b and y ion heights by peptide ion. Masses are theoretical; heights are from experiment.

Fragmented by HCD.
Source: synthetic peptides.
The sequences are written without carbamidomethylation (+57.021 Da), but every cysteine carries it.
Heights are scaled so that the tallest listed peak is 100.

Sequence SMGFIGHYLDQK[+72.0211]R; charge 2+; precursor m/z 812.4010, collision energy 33
175.119 15 y1
219.080 20 b2
276.101 40 b3
375.235 5 y2
423.170 17 b4
503.294 42 y3
516.267 16 y7^2
544.778 15 y8^2
601.320 13 y9^2
618.321 16 y4
674.854 4 y10^2
703.365 13 y11^2
730.334 8 b7
731.405 26 y5
768.885 4 y12^2
893.397 7 b8
894.468 59 y6
1006.482 2 b9
1031.527 31 y7
1088.548 100 y8
1121.508 6 b10
1201.632 28 y9
1348.701 3 y10
1405.722 13 y11

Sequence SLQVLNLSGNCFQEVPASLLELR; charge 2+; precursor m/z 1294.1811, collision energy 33
175.119 28 y1
201.123 19 b2
288.203 20 y2
329.182 33 b3
417.246 7 y3
428.250 17 b4
530.330 7 y4
541.334 4 b5
643.414 6 y5
730.446 5 y6
768.461 7 b7
801.483 3 y7
898.536 100 y8
997.604 19 y9
1126.647 11 y10
1254.705 9 y11
1401.774 9 y12
1561.804 8 y13
1675.847 5 y14
1732.869 14 y15
1819.901 18 y16
1932.985 5 y17

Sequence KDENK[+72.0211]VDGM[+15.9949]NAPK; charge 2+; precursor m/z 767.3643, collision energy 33
147.113 16 y1
244.129 11 b2
244.166 100 y2
315.203 11 y3
373.172 11 b3
429.246 7 y4
487.215 7 b4
633.302 20 y6
687.331 14 b5
748.329 35 y7
786.399 22 b6
847.398 22 y8
901.426 25 b7
1047.514 14 y9
1219.526 6 b10
1290.563 24 b11
1405.626 10 y12

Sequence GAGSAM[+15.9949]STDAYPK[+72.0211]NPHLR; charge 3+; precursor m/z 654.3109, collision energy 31
129.066 18 b2
175.119 14 y1
186.087 7 b3
213.135 2 y3^2
261.661 7 y4^2
273.119 7 b4
288.203 8 y2
318.682 3 y5^2
344.156 4 b5
418.741 2 y6^2
425.262 4 y3
467.267 71 y7^2
491.192 2 b6
522.315 39 y4
548.799 8 y8^2
578.224 1 b7
636.358 29 y5
641.831 1 y10^2
679.272 1 b8
692.354 2 y11^2
735.870 4 y12^2
794.299 5 b9
809.388 3 y13^2
836.474 13 y6
844.907 2 y14^2
865.336 9 b10
888.423 1 y15^2
916.933 2 y16^2
933.526 100 y7
1028.399 4 b11
1096.590 7 y8
1125.452 1 b12
1167.627 2 y9
1282.654 2 y10
1325.568 1 b13
1383.702 1 y11
1470.734 1 y12
1536.663 1 b15

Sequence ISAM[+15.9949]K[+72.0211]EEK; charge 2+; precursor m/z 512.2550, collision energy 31
147.113 23 y1
201.123 46 b2
272.160 4 b3
276.155 16 y2
376.678 5 y5^2
405.198 9 y3
412.197 17 y6^2
419.196 7 b4
455.713 16 y7^2
605.314 26 y4
619.312 2 b5
748.355 2 b6
752.349 24 y5
823.387 62 y6
877.397 1 b7
910.419 100 y7

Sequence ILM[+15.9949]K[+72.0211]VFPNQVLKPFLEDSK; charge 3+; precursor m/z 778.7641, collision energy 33
147.113 12 y1
227.175 29 b2
234.145 44 y2
296.153 3 y5^2
349.172 14 y3
374.211 21 b3
478.214 14 y4
482.261 3 y8^2
574.327 13 b4
580.313 5 b9^2
591.298 8 y5
652.366 4 y11^2
673.395 11 b5
709.388 10 y12^2
757.914 86 y13^2
820.464 6 b6
831.448 65 y14^2
835.420 100 y7
880.983 23 y15^2
963.515 35 y8
981.041 10 y16^2
1054.558 12 y17^2
1076.599 40 y9
1175.667 17 y10
1303.726 4 y11
1417.769 8 y12
1514.821 30 y13
1661.890 5 y14

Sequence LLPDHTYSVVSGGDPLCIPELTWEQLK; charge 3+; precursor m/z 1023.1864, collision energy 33
147.113 3 y1
227.175 5 b2
260.197 4 y2
388.255 6 y3
517.298 10 y4
563.301 2 b10^2
572.306 11 y9^2
576.314 3 b5
677.362 4 b6
703.377 14 y5
769.878 3 b15^2
804.425 13 y6
813.932 2 y13^2
826.420 1 b16^2
840.425 4 b7
917.509 16 y7
927.457 6 b8
928.467 4 y16^2
1026.526 14 b9
1046.552 9 y8
1125.594 21 b10
1143.604 100 y9
1212.626 4 b11
1256.688 15 y10
1269.647 3 b12
1326.669 4 b13
1416.719 12 y11
1441.696 29 b14
1529.803 3 y12
1626.856 4 y13
1651.833 4 b16

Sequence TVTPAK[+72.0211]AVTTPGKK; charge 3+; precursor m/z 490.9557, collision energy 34
147.113 40 y1
201.123 78 b2
215.145 4 y4^2
275.208 9 y2
302.171 13 b3
332.229 7 y3
429.282 100 y4
470.261 23 b5
471.269 6 b9^2
501.303 7 y9^2
530.330 19 y5
536.822 5 y10^2
585.348 53 y11^2
631.377 45 y6
635.872 32 y12^2
730.446 35 y7
741.414 4 b7
801.483 69 y8
1001.599 28 y9
1072.636 25 y10
1169.689 3 y11

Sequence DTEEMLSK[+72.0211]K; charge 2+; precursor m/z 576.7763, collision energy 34
147.113 29 y1
217.082 31 b2
346.124 12 b3
347.229 48 y2
434.261 100 y3
475.167 13 b4
519.263 12 y8^2
547.345 66 y4
606.208 3 b5
678.385 74 y5
807.428 66 y6
936.471 48 y7

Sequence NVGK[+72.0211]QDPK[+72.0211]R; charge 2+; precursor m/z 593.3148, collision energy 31
175.119 19 y1
214.119 39 b2
271.140 7 b3
358.190 2 y5^2
375.235 3 y2
458.248 4 y6^2
471.256 6 b4
472.288 73 y3
486.759 3 y7^2
536.293 6 y8^2
587.315 17 y4
599.315 1 b5
714.342 2 b6
715.373 39 y5
811.394 1 b7
915.489 11 y6
972.511 100 y7
1011.511 1 b8
1071.579 1 y8